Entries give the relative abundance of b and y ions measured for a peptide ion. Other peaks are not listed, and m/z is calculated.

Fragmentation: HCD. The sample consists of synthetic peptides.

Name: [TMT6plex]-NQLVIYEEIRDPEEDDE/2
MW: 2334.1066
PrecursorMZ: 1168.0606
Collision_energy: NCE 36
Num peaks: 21
344.213 280 b1
472.272 589 b2
585.356 679 b3
684.424 779 b4
733.252 160 y6
744.425 150 b10^2
797.508 390 b5
801.938 999 b11^2
914.986 200 b13^2
960.572 150 b6
979.507 110 b14^2
1037.021 569 b15^2
1089.614 190 b7
1094.534 330 b16^2
1117.464 340 y9
1218.657 210 b8
1246.507 170 y10
1538.613 130 y12
1651.697 180 y13
1750.765 120 y14
1863.849 70 y15

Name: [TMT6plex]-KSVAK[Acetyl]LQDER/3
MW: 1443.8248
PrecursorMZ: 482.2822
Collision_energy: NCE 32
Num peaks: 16
175.119 460 y1
304.162 999 y2
330.669 40 y5^2
393.258 330 b5^2
415.722 140 y6^2
419.188 310 y3
445.297 519 b2
449.800 60 b6^2
544.366 569 b3
547.247 959 y4
571.343 90 b8^2
615.403 360 b4
660.331 949 y5
785.508 180 b5
830.437 290 y6
901.474 270 y7

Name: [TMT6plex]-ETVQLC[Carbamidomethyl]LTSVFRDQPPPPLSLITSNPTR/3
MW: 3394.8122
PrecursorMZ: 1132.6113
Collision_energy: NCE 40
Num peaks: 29
175.119 949 y1
359.213 609 b1
373.219 190 y3
460.260 819 b2
559.329 689 b3
648.370 370 y12^2
675.342 260 y6
687.387 999 b4
696.896 150 y13^2
788.426 180 y7
800.472 549 b5
832.456 200 b12^2
889.969 719 b13^2
901.510 210 y8
953.998 859 b14^2
960.502 380 b6
988.542 170 y9
1002.525 260 b15^2
1073.586 210 b7
1174.634 250 b8
1198.679 360 y11
1218.666 200 y22^2
1248.162 210 b20^2
1295.732 529 y12
1298.681 310 y23^2
1392.785 440 y13
1419.253 270 y25^2
1489.837 859 y14
1617.896 210 y15

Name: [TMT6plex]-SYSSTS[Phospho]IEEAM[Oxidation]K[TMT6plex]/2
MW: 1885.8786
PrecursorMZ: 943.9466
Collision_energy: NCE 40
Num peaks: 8
317.202 999 b1
376.276 869 y1
480.266 559 b2
523.311 100 y2
567.298 529 b3
594.348 50 y3
654.330 460 b4
755.377 290 b5

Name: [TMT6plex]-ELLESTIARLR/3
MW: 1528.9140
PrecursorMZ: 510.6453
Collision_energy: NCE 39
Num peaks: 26
175.119 629 y1
222.656 20 y3^2
258.174 50 y4^2
288.203 130 y2
314.716 110 y5^2
359.213 320 b1
365.240 100 y6^2
408.756 999 y7^2
444.304 140 y3
472.297 949 b2
515.341 240 y4
529.819 120 y9^2
585.381 829 b3
586.362 430 y10^2
621.866 410 b9^2
628.425 110 y5
678.408 160 b10^2
714.424 569 b4
729.473 60 y6
801.456 170 b5
816.505 90 y7
902.503 120 b6
945.548 40 y8
1015.587 20 b7
1058.632 20 y9
1086.624 20 b8